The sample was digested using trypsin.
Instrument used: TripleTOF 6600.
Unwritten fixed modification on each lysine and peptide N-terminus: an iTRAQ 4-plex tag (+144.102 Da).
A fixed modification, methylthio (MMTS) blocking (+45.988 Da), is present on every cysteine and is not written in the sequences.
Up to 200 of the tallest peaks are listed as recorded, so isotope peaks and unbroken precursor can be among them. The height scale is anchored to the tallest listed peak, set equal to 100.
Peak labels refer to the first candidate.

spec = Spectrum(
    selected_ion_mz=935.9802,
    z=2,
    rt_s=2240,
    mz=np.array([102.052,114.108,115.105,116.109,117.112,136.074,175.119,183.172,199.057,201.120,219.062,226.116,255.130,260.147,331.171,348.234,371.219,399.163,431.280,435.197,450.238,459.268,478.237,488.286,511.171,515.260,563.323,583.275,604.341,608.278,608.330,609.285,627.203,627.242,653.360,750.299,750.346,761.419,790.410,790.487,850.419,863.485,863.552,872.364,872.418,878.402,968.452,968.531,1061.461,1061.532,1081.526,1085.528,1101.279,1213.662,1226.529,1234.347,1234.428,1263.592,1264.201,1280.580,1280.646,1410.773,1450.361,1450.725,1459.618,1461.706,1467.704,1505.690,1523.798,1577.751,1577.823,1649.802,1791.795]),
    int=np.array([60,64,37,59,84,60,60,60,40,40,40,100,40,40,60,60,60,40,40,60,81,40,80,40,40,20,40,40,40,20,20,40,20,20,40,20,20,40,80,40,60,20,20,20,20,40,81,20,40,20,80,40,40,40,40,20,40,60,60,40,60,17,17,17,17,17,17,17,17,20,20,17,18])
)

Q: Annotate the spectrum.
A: [(114.108, "tag reporter"), (115.105, "tag reporter"), (116.109, "tag reporter"), (117.112, "tag reporter"), (136.074, "imm(Y)"), (175.119, "y1"), (331.171, "b2"), (450.238, "a3"), (478.237, "b3"), (604.341, "y5"), (750.346, "y6-NH3"), (790.410, "b6"), (968.452, "y8"), (1081.526, "y9"), (1263.592, "y11-NH3"), (1280.646, "y11"), (1523.798, "y13-NH3")]

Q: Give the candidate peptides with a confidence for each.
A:
* DAFLQALNSYPQFGR | 0.99

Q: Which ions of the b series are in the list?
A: b2, b3 and b6.